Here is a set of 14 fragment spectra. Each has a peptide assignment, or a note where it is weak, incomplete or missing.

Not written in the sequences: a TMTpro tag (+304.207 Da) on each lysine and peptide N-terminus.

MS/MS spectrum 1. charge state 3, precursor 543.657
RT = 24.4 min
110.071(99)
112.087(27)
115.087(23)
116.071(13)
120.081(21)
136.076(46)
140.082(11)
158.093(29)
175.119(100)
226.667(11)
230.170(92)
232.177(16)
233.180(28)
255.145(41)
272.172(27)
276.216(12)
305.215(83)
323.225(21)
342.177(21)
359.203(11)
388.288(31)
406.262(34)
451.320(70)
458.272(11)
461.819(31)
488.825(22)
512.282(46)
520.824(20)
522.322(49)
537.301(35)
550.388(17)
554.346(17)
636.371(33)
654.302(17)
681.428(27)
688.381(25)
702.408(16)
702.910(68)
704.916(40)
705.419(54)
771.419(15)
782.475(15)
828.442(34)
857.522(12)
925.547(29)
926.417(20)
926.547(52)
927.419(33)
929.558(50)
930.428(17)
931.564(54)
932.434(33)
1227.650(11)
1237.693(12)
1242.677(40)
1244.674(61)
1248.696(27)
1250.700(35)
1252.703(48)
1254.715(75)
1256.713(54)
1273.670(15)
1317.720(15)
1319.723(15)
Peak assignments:
112.087,Imm-R-NH3
158.093,y(1)-NH3
175.119,y(1)
255.145,y(2)-NH3
272.172,y(2)
305.215,cleaved tag
342.177,y(3)-NH3
359.203,y(3)
458.272,y(4)
520.824,b(4)²⁺
522.322,precursor-CH4SO³⁺
688.381,y(6)
771.419,y(7)-CH4SO
828.442,y(8)-CH4SO
Best candidate: KGM[+15.9949]VMVSPR
Confidence: fairly confident, 90%
Alternative assignments: none close

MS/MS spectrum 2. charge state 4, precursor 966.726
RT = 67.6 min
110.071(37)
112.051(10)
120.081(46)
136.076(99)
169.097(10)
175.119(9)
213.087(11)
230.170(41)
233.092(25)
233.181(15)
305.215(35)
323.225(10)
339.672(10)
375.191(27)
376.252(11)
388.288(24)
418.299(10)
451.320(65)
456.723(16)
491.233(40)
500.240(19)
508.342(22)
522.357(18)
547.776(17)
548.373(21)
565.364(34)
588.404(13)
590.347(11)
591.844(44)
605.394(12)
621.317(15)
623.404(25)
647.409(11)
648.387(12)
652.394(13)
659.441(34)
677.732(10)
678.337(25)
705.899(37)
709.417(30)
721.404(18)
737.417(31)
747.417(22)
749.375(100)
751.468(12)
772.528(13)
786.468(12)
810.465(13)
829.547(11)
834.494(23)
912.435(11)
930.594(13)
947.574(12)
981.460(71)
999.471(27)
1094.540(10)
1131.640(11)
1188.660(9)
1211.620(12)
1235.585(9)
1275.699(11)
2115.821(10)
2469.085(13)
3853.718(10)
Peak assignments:
120.081,Imm-F
136.076,Imm-Y
305.215,cleaved tag
451.320,y(1)
508.342,y(2)
565.364,y(3)
621.317,b(3)
652.394,y(4)
678.337,b(4)
709.417,y(5)
749.375,b(5)
810.465,y(6)
912.435,b(6)
981.460,b(7)-H2O
999.471,b(7)
1094.540,b(8)-H2O
1211.620,b(9)
Best candidate: SNDGAYSLVLAGGFADEVDRGDEFTYTGSGGK
Confidence: fairly confident, 90%
Alternative assignments: none close

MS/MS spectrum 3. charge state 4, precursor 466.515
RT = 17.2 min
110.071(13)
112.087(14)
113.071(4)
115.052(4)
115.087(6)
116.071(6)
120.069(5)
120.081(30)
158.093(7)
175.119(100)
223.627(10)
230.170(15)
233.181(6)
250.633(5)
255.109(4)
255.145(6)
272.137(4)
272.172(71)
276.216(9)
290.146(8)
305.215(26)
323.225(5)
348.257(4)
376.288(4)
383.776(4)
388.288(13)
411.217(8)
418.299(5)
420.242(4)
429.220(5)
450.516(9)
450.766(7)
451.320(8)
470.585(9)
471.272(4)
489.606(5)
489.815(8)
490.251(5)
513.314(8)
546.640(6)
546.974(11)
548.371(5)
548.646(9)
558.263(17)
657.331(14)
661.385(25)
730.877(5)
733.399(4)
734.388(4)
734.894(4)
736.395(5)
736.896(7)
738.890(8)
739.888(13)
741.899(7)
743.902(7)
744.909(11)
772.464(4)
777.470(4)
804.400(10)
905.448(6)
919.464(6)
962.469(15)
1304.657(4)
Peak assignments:
112.087,Imm-R-NH3
120.081,Imm-F
158.093,y(1)-NH3
175.119,y(1)
223.627,y(3)²⁺
272.137,y(2)-H2O
290.146,y(2)
305.215,cleaved tag
411.217,y(6)²⁺
429.220,y(3)-NH3
450.516,precursor-CH4SO⁴⁺
450.766,precursor-CH4SO⁴⁺ 13C
471.272,y(9)³⁺
490.251,y(8)²⁺
558.263,y(4)-NH3
657.331,y(5)-NH3
804.400,y(6)-NH3
905.448,y(7)-NH3
962.469,y(8)-NH3
Best candidate: M[+15.9949]KGTFVERDR
Confidence: confident, 99%
Alternative assignments: none close

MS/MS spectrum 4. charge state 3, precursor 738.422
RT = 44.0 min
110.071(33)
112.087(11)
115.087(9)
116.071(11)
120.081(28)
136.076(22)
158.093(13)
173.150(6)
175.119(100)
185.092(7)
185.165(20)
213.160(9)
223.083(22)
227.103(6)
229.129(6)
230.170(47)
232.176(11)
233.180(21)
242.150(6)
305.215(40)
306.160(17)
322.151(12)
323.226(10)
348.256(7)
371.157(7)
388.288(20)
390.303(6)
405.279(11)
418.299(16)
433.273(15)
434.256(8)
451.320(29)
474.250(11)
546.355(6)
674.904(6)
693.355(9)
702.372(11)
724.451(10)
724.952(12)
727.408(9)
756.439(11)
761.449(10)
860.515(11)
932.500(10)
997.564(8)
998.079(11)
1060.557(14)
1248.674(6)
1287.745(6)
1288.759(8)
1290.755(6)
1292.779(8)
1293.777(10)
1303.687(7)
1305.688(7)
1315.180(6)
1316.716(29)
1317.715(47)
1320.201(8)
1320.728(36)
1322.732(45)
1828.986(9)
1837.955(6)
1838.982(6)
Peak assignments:
112.087,Imm-R-NH3
158.093,y(1)-NH3
175.119,y(1)
305.215,cleaved tag
405.279,a(1)
433.273,b(1)
702.372,b(4)-CH4SO
724.451,y(10)²⁺
724.952,y(10)²⁺ 13C
727.408,y(6)-NH3
Best candidate: QM[+15.9949]ADTGKLNTLLQR
Confidence: tentative, 60%
Alternative assignments: another sequence or form (tentative, 40%)

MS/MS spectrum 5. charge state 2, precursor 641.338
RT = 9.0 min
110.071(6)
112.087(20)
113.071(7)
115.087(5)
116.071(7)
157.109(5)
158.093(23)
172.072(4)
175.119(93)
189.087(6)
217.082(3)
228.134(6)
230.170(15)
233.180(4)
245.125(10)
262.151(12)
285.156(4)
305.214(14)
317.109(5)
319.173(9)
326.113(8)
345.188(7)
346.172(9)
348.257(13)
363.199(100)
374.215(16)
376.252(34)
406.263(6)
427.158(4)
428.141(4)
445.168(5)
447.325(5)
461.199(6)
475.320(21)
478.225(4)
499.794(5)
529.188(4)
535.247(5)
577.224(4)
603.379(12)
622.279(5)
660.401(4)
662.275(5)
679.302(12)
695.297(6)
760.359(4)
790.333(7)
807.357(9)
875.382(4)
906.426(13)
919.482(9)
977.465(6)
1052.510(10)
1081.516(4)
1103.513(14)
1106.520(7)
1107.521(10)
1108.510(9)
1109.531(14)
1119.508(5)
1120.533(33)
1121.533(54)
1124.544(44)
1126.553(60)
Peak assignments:
112.087,Imm-R-NH3
157.109,y(1)-H2O
158.093,y(1)-NH3
175.119,y(1)
189.087,int(TS)
217.082,int(DT)
228.134,int(VQ)
245.125,y(2)-NH3
262.151,y(2)
285.156,int(VQG)
305.214,cleaved tag
317.109,int(GSGD)
345.188,y(3)-H2O
346.172,y(3)-NH3
348.257,a(1)
363.199,y(3)
376.252,b(1)
447.325,a(2)
461.199,y(4)-NH3
475.320,b(2)
478.225,y(4)
535.247,y(5)
603.379,b(3)
622.279,y(6)
660.401,b(4)
662.275,y(7)-NH3
679.302,y(7)
790.333,y(8)-NH3
807.357,y(8)
906.426,y(9)
919.482,b(7)
Best candidate: AVQGSGDTSR
Confidence: confident, 99%
Alternative assignments: none close

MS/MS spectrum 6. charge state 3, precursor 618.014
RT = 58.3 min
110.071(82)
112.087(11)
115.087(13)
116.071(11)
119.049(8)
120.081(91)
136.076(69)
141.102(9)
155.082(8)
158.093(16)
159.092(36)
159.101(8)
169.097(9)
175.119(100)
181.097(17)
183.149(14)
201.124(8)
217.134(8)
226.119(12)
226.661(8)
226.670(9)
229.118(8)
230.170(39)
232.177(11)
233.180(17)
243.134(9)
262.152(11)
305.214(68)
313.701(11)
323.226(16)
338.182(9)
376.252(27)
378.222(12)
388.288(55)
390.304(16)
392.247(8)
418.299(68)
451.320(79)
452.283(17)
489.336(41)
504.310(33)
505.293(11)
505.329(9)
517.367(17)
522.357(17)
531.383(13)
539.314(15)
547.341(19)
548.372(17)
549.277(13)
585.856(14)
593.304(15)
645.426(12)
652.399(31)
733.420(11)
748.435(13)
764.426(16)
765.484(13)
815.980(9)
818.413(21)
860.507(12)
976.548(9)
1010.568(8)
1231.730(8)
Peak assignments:
112.087,Imm-R-NH3
120.081,Imm-F
136.076,Imm-Y
158.093,y(1)-NH3
175.119,y(1)
262.152,y(2)
305.214,cleaved tag
390.304,a(1)
418.299,b(1)
489.336,b(2)
593.304,y(5)
652.399,b(3)
765.484,b(4)
818.413,y(7)
Best candidate: LAYLPTAPQPFSSR
Confidence: confident, 99%
Alternative assignments: none close

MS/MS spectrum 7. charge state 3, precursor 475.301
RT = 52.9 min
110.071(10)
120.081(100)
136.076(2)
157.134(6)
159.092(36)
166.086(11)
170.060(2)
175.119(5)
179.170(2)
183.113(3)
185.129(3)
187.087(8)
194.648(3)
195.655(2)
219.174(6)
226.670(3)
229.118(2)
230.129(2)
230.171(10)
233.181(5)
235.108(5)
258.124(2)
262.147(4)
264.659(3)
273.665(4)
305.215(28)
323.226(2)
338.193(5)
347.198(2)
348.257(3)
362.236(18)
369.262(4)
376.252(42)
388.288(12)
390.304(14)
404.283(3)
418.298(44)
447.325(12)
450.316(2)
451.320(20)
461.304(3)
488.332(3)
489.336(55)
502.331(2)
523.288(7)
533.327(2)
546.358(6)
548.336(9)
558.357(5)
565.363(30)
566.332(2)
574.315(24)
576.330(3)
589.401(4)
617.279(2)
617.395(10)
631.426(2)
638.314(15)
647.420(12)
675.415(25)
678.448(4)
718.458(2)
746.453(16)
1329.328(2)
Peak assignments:
159.092,Imm-W
305.215,cleaved tag
390.304,a(1)
418.298,b(1)
451.320,y(1)
489.336,b(2)
548.336,y(2)-NH3
565.363,y(2)
647.420,a(3)
675.415,b(3)
678.448,y(3)
718.458,a(4)
746.453,b(4)
Best candidate: IAWALNK
Confidence: confident, 99%
Alternative assignments: none close

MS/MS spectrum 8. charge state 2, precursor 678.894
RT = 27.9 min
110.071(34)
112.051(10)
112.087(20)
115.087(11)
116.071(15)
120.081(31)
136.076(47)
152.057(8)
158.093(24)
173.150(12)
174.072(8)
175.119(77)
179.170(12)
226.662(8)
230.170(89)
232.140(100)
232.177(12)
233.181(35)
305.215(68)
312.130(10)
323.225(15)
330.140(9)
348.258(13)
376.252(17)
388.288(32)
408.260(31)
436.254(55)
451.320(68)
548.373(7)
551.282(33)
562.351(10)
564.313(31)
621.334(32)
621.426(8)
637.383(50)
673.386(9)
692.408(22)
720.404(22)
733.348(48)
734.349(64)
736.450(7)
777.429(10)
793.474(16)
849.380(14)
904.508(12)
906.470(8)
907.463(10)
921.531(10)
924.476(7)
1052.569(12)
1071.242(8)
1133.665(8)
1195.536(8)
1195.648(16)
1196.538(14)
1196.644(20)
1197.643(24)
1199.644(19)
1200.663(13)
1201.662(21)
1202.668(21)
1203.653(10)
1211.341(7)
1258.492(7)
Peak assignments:
305.215,cleaved tag
408.260,a(1)
436.254,b(1)
451.320,y(1)
562.351,y(2)-H2O
564.313,b(2)
621.334,b(3)
637.383,y(3)
692.408,a(4)
720.404,b(4)
736.450,y(4)
777.429,b(5)
793.474,y(5)
904.508,y(6)-NH3
906.470,b(6)
921.531,y(6)
Best candidate: MQGVGEK
Confidence: confident, 99%
Alternative assignments: none close

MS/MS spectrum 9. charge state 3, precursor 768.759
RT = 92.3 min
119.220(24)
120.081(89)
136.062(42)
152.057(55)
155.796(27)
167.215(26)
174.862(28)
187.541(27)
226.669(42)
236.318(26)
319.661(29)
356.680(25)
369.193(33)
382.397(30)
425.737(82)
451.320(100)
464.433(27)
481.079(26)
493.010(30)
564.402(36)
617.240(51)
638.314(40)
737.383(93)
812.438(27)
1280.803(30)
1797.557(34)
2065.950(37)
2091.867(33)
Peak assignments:
120.081,Imm-F
451.320,y(1)
564.402,y(2)
638.314,b(3)
737.383,b(4)
Best candidate: ADM[+15.9949]VIEAVFEDLSLK
Confidence: fairly confident, 90%
Alternative assignments: none close

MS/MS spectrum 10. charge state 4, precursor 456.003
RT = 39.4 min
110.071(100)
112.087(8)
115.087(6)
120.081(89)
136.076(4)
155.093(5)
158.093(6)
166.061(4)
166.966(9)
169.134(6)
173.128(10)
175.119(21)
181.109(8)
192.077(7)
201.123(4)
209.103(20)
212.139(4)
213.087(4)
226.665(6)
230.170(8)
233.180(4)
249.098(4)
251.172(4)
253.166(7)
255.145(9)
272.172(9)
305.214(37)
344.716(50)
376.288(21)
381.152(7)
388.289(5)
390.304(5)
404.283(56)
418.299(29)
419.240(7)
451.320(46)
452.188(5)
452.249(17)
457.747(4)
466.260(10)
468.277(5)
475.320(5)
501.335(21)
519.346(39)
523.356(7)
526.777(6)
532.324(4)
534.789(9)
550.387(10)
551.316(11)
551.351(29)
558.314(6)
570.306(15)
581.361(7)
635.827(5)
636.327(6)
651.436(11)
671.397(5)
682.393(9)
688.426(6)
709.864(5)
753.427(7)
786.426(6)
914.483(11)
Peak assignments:
110.071,Imm-H
112.087,Imm-R-NH3
120.081,Imm-F
158.093,y(1)-NH3
175.119,y(1)
181.109,int(AH-CO)
209.103,int(AH)
255.145,y(2)-NH3
272.172,y(2)
305.214,cleaved tag
344.716,y(5)²⁺
376.288,a(1)
381.152,int(HQD)
404.283,b(1)
419.240,y(3)
452.188,int(AHQD)
457.747,y(7)-NH3²⁺
466.260,y(7)²⁺
523.356,a(2)
534.789,y(8)²⁺
551.351,b(2)
558.314,y(4)-NH3
570.306,y(9)²⁺
635.827,y(10)²⁺
636.327,y(10)²⁺ 13C
671.397,y(5)-NH3
682.393,b(3)
688.426,y(5)
753.427,b(4)
786.426,y(6)-NH3
914.483,y(7)-NH3
Best candidate: VFMAHQDLRFPR
Confidence: confident, 99%
Alternative assignments: none close

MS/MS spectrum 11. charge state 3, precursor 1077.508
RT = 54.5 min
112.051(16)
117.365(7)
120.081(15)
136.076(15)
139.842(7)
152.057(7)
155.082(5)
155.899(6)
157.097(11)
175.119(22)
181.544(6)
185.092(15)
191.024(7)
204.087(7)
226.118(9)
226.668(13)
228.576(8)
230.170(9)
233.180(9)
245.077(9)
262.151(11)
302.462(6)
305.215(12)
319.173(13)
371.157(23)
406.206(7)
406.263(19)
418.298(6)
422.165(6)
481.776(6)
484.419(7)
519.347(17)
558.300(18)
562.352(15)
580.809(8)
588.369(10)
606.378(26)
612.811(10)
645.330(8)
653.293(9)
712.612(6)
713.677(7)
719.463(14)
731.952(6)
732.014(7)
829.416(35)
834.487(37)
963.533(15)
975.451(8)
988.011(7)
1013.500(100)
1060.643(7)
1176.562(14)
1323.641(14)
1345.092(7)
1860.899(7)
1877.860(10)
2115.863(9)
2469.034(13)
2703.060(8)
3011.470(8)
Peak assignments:
120.081,Imm-F
136.076,Imm-Y
157.097,int(PS-CO)
175.119,y(1)
185.092,int(PS)
245.077,int(DE)
262.151,y(2)
305.215,cleaved tag
319.173,y(3)
371.157,int(PTGD)
406.206,y(9)-H2O²⁺
406.263,b(1)
519.347,b(2)
558.300,y(6)
588.369,b(3)-H2O
606.378,b(3)
645.330,y(7)
719.463,b(4)
829.416,y(9)
834.487,b(5)
963.533,b(6)
1013.500,y(11)
1176.562,y(12)
1323.641,y(13)
1877.860,y(19)
Best candidate: TISIDENM[+15.9949]EPSPTGDFYPSPSSPAAGSR
Confidence: confident, 99%
Alternative assignments: none close

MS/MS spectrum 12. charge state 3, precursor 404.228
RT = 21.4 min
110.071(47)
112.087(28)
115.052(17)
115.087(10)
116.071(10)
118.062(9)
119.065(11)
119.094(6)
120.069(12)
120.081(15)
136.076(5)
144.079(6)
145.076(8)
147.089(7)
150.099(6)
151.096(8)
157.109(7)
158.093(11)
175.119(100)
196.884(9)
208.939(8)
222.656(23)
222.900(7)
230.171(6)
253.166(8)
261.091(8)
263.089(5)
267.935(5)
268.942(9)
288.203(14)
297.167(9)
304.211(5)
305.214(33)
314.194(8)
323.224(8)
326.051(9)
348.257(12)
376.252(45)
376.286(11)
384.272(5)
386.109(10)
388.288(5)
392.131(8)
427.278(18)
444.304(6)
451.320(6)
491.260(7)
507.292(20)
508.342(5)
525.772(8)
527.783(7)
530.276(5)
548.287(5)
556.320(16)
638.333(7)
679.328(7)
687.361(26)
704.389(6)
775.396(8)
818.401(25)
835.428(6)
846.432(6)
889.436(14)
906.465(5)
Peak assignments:
112.087,Imm-R-NH3
157.109,y(1)-H2O
158.093,y(1)-NH3
175.119,y(1)
222.656,y(3)²⁺
261.091,int(ME)
263.089,int(MM)
305.214,cleaved tag
314.194,y(2)-NH3
348.257,a(1)
376.252,b(1)
392.131,int(MME)
427.278,y(3)-NH3
444.304,y(3)
507.292,b(2)
530.276,int(MEIR)
556.320,y(4)-NH3
638.333,b(3)
687.361,y(5)-NH3
704.389,y(5)
818.401,y(6)-NH3
835.428,y(6)
Best candidate: AMMEIRR
Confidence: confident, 99%
Alternative assignments: none close

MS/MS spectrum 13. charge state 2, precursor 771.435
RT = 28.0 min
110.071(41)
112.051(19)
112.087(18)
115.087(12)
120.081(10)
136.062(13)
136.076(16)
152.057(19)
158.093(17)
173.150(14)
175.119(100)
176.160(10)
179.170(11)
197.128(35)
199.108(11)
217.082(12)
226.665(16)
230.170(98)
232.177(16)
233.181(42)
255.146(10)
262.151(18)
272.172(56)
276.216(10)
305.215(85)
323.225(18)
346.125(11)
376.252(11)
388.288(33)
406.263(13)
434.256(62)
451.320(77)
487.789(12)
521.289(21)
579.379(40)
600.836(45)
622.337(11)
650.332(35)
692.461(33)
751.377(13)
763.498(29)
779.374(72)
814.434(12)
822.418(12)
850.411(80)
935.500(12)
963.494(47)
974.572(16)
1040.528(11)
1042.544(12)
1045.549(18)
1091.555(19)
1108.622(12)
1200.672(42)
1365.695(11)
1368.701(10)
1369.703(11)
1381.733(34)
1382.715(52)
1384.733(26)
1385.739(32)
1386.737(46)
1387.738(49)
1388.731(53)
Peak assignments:
305.215,cleaved tag
346.125,int(SEE)
406.263,a(1)
434.256,b(1)
451.320,y(1)
521.289,b(2)
579.379,y(2)
622.337,a(3)
650.332,b(3)
692.461,y(3)
751.377,a(4)
763.498,y(4)
779.374,b(4)
822.418,a(5)
850.411,b(5)
935.500,a(6)
963.494,b(6)
1091.555,b(7)
1108.622,y(7)
Best candidate: ESEEALQK
Confidence: confident, 99%
Alternative assignments: none close

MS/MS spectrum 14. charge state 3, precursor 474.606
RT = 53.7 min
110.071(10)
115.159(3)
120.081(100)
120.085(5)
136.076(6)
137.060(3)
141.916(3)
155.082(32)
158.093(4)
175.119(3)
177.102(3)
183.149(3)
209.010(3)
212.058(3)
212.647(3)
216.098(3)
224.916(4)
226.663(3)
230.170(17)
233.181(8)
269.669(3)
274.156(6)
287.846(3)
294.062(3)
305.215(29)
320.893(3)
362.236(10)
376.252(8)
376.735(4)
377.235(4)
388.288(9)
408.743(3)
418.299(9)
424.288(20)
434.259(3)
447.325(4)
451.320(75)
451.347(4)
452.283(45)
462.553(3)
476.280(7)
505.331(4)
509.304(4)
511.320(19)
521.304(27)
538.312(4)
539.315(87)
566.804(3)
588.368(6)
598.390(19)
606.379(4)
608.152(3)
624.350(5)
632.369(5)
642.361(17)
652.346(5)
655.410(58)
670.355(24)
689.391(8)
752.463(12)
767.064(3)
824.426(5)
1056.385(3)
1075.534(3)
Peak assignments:
120.081,Imm-F
155.082,int(PG)
305.215,cleaved tag
376.735,y(4)²⁺
424.288,a(1)
451.320,y(1)
452.283,b(1)
511.320,a(2)
521.304,b(2)-H2O
539.315,b(2)
598.390,y(2)
642.361,a(3)
652.346,b(3)-H2O
655.410,y(3)
670.355,b(3)
752.463,y(4)
824.426,b(5)
Best candidate: FSMPGFK
Confidence: confident, 99%
Alternative assignments: none close

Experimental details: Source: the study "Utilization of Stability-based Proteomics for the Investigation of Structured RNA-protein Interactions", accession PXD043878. This one is from Homo sapiens. The proteins underwent trypsin digestion. The spectra come from Orbitrap Exploris 480, and fragmentation was by HCD.